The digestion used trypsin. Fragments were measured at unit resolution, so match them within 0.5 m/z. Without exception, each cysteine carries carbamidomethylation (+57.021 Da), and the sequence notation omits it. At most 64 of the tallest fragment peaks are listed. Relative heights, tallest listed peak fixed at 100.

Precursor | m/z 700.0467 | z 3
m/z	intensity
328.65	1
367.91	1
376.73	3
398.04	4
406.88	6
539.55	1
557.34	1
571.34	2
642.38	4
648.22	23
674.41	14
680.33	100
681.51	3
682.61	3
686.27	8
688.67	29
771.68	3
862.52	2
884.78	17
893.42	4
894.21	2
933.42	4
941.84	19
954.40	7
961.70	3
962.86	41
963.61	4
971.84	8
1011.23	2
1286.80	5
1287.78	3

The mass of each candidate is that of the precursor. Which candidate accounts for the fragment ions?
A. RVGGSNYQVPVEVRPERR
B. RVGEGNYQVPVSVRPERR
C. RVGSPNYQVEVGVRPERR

A

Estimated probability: 99%
Annotated peaks:
406.88	y6++
648.22	y17+++
771.68	b14++
862.52	b8+
884.78	b16++ or y15-H2O++
941.84	y7+
961.70	b9+
962.86	b17++
971.84	y17++
1286.80	b12+
1287.78	b12+ isotope